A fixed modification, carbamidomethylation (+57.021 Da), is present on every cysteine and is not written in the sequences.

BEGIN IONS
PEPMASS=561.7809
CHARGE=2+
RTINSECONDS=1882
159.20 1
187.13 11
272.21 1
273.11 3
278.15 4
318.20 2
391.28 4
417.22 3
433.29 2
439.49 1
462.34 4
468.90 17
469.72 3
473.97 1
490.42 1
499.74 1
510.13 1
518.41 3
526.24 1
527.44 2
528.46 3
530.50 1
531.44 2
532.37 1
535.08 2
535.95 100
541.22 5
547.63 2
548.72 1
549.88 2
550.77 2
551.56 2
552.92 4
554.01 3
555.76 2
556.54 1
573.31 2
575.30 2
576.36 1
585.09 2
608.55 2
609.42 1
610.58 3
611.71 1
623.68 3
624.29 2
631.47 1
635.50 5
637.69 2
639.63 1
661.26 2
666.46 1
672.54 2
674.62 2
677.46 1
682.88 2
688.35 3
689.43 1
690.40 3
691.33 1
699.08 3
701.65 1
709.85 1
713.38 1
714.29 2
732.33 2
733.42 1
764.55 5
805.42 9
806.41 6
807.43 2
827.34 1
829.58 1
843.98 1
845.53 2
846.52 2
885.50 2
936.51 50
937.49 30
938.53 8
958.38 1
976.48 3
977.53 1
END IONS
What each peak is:
- y2+, 278.15
- y3+, 391.28
- y4+, 462.34
- y6+, 690.40
- y7+, 805.42
- y8+, 936.51
- y8++, 468.90
- y9++, 518.41
- b2+, 187.13
- b3+, 318.20
- b8+, 845.53
- b9+, 976.48
- parent-H2O++, 552.92
- y6+ iso1, 691.33
- y7+ iso1, 806.41
- b8+ iso1, 846.52
- y8+ iso1, 937.49
- b9+ iso1, 977.53
ID: SVMDDIALMK, high
PTMs: none
Chemical formula: C47H83N11O16S2
Mass error: +1.0 ppm
Share of listed intensity explained: 41%
Backbone bonds with an ion: 8 of 9
From protein: Acetylglutamate kinase (argB, A0AAC9W4K4)
Protein positions: 50-59
Organism: Eubacterium limosum

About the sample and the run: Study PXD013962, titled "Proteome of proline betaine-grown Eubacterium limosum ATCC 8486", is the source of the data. Sample origin: Eubacterium limosum. The sample: strain: ATCC 8486; material: cells; medium: defined medium with 50 mM proline betaine; treatment: growth substrate proline betaine. Proteins were cut into peptides with trypsin. The mass spectrometer was Orbitrap Fusion. MS2 resolution: low (0.5 m/z tolerance).